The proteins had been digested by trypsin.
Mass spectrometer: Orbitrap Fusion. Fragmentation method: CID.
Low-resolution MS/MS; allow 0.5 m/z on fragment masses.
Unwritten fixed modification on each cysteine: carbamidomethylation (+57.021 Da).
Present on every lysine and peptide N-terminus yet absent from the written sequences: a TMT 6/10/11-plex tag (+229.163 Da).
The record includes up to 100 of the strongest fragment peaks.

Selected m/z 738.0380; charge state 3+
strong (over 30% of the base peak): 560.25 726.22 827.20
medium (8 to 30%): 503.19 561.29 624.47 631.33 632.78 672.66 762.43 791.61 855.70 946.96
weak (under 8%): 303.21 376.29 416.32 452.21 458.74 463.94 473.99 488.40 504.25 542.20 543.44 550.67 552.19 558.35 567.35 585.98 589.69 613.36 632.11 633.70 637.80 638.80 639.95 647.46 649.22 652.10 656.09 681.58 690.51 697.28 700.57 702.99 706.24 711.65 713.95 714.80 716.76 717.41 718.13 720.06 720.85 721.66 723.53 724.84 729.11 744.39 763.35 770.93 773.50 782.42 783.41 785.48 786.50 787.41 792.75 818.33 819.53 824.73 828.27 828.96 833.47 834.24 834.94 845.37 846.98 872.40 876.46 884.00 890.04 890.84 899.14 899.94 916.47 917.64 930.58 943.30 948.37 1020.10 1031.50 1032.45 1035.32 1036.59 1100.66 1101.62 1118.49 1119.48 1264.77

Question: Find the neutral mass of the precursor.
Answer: 2211.092 Da, the result of (m/z minus 1.00728) times 3.

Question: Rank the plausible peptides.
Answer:
* EAEILMDSFNAMAGSIQR | 99%

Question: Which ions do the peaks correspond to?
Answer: 303.21 is y2 | 416.32 is y3 | 503.19 is y4 | 504.25 is y4+i | 560.25 is y5 | 561.29 is y5+i | 613.36 is y6-18 | 624.47 is b9-18(2+) | 631.33 is y6 | 726.22 is b11(2+) | 762.43 is y7 | 763.35 is y7+i | 782.42 is b12-18(2+) | 785.48 is b5 | 786.50 is b5+i | 791.61 is b12(2+) | 827.20 is b13(2+) | 833.47 is y8 | 855.70 is b14(2+) | 899.14 is b15(2+) | 916.47 is b6 | 917.64 is b6+i | 1031.50 is b7 | 1100.66 is b8-18 | 1101.62 is b8-18+i

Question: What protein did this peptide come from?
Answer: PAS domain S-box protein (PAPYR_7768, A0ABQ8UG43), residues 245 to 262.